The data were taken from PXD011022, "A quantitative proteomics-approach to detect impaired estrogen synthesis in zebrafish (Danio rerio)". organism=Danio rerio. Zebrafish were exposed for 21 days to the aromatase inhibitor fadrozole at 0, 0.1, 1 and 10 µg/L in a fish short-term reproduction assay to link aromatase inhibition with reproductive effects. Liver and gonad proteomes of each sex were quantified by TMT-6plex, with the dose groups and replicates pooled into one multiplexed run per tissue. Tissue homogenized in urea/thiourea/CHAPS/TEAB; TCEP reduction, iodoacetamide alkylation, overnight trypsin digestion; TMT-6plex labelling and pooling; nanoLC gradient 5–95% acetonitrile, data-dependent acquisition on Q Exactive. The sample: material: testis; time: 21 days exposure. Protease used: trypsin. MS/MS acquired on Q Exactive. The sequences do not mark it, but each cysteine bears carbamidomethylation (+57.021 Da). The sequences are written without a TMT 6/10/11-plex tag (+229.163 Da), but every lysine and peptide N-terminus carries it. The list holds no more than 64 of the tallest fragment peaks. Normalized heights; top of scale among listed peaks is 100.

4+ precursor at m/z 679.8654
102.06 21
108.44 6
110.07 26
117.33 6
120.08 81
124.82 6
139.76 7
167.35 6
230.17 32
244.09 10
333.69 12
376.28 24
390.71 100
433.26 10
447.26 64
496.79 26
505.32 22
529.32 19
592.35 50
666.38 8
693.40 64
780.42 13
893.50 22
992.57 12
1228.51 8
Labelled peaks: {"376.28": "y1+ +K", "505.32": "y2+ +E", "592.35": "y3+ +S", "693.40": "y4+ +T", "529.32": "b3+ +LGE", "666.38": "b4+ +H", "333.69": "b4++", "780.42": "b5+ +N", "390.71": "b5++", "893.50": "b6+ +I", "447.26": "b6++", "992.57": "b7+ +V", "496.79": "b7++", "244.09": "internal NE", "102.06": "imm. E", "110.07": "imm. H", "120.08": "imm. F", "230.17": "intact tag"}
Putative IDs:
#1 LGEHNIVINEGTEQFITSEK | 0.90
Elemental formula: C114[13C]8H196N28[15N]2O39 | Monoisotopic mass: 2715.4485 Da | Precursor mass error: -5.9 ppm | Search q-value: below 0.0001 | Precursor neutral mass: 2715.432 Da | Residues whose order the peaks leave open: L1-E3, I8-I16